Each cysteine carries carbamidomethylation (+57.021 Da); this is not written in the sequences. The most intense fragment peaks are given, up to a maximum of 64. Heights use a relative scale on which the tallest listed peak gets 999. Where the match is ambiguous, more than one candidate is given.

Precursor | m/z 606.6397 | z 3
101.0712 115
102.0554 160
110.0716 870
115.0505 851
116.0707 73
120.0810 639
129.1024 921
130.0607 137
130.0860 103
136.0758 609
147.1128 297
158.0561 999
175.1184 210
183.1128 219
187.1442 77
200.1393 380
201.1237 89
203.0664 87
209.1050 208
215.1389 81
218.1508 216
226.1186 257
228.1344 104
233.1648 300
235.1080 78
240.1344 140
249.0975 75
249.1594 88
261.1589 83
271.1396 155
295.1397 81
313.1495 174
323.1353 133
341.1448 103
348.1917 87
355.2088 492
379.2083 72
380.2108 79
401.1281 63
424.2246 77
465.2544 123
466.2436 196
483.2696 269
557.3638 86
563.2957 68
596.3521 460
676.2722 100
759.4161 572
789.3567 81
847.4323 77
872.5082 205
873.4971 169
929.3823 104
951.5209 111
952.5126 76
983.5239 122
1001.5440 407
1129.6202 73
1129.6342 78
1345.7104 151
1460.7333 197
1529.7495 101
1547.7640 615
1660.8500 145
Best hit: [Carbamyl]-NLSDSEKELYIQHAK (prob. 90%)
Mods: carbamylation on the N-terminus | Formula: C78H124N22O28 | Mass error: +0.9 ppm | Explained intensity: 68% | Bond coverage: 13 of 14 | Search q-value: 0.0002 | From protein: Transcription factor A, mitochondrial (TFAM, Q00059) | Taxon: Homo sapiens | Observed mass: 1816.897 Da
Interpreted peaks:
101.0712: imm(Q)
102.0554: imm(E)
110.0716: imm(H)
129.1024: y1-H2O
130.0607: a1
130.0860: y1-NH3
136.0758: imm(Y)
147.1128: y1
158.0561: b1
200.1393: y2-H2O
201.1237: y2-NH3
203.0664: SD internal
209.1050: HA internal
218.1508: y2
271.1396: b2
341.1448: b3-NH3
355.2088: y3
379.2083: IQH internal
380.2108: y6 2+
465.2544: y4-H2O
466.2436: y4-NH3
483.2696: y4
596.3521: y5
759.4161: y6
872.5082: y7
929.3823: b8-NH3
983.5239: y8-H2O
1001.5440: y8
1129.6342: y9
1345.7104: y11
1460.7333: y12
1529.7495: y13-H2O
1547.7640: y13
1660.8500: y14

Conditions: Source organism: Homo sapiens. The sample: strain: MCF7; material: whole cell lysate; extract: affinity pull-down on immobilised UNC0965 (biotinylated UNC0638). Peptides were generated by digestion with trypsin. These spectra were measured on Q Exactive. Processing: isotope clusters collapsed and converted to charge 1; other peaks left as measured.